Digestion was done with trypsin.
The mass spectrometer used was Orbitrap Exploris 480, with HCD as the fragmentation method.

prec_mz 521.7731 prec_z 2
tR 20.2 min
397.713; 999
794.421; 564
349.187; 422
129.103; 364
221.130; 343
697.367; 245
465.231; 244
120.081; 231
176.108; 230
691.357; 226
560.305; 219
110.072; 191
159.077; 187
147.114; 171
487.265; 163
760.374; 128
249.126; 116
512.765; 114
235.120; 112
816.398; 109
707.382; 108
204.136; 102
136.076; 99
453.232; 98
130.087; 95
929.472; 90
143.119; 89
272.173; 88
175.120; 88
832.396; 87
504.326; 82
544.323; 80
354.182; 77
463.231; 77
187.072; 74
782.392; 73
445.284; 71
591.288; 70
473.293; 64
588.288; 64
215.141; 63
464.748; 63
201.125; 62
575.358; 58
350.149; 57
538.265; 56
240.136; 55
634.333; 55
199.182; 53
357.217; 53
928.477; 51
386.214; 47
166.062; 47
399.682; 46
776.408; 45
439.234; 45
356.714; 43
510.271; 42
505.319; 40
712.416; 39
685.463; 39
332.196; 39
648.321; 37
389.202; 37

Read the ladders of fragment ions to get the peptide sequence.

Precursor: m/z 521.7731; charge: 2+; neutral mass: 1041.532 Da.

Reading from the C-terminal end, the y series starts at water plus a proton (19.018):
y1 147.114: +128.096 = K
y2 204.136: +57.022 = G
y3 332.196: +128.060 = Q
y4 445.284: +113.088 = L/I
y5 560.305: +115.021 = D
y6 697.367: +137.062 = H
y7 794.421: +97.054 = P
Gap from the last y ion to MH+: 248.12 = a gap that fits F + T (order open)

That gives [248.12]PHDLQGK; these steps do not settle the rest. L is written for L/I.

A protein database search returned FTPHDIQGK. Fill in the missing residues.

FT weighs 248.116, for the gap of 248.12.
The whole peptide comes to 1041.524 Da, against 1041.532 measured.

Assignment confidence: confident
Fragment annotation: y7++ at 397.71, y7+ at 794.42, y6++ at 349.19, y1-H2O+ at 129.10, a2+ at 221.13, y6+ at 697.37, b4-H2O+ at 465.23, imm F at 120.08, y5+ at 560.31, imm H at 110.07, y1+ at 147.11, b2+ at 249.13, p-H2O++ at 512.77, int(PH) at 235.12, y2+ at 204.14, y1-NH3+ at 130.09, int(PHDI) at 463.23, y4+ at 445.28, int(PHDIQ) at 591.29, int(PHD) at 350.15, y7-H2O+ at 776.41, y8-H2O++ at 439.23, y3+ at 332.20, y7-NH3++ at 389.20